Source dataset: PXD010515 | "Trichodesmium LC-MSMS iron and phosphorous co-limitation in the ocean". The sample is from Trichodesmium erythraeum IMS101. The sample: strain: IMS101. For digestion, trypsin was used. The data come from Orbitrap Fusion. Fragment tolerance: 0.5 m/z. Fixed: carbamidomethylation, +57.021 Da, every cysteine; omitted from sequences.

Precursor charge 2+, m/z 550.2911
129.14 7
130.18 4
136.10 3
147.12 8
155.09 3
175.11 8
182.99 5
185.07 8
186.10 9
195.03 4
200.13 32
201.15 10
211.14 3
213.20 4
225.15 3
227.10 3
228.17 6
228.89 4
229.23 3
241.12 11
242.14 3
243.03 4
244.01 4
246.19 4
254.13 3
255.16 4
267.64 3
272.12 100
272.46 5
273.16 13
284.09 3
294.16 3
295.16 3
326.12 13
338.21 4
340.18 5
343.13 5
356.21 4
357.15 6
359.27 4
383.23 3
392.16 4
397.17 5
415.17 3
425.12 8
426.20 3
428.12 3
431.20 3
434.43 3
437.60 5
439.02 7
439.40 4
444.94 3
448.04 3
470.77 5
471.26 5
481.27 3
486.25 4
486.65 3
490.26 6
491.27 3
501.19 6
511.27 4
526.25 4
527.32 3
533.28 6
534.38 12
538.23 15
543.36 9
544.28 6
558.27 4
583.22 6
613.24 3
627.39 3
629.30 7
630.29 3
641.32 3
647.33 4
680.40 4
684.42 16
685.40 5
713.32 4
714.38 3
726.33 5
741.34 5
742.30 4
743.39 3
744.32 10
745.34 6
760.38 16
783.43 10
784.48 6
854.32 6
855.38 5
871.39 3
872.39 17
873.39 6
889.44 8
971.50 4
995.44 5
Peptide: GAGMVGHMIVK, 0.90
Mods: none
Theoretical neutral mass: 1098.5678 Da
Error: -0.1 ppm
Matched intensity: 14%
Cleavages seen: 9 of 10
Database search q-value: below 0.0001
Species: Trichodesmium erythraeum
Order not fixed by the main ion series: G1-A2
Ion assignments: 147.12 y1, 186.10 b3, 228.17 y2-H2O, 246.19 y2, 359.27 y3, 490.26 y4, 627.39 y5, 684.42 y6, 685.40 y6 isotope, 741.34 b8, 783.43 y7, 784.48 y7 isotope, 854.32 b9, 971.50 y9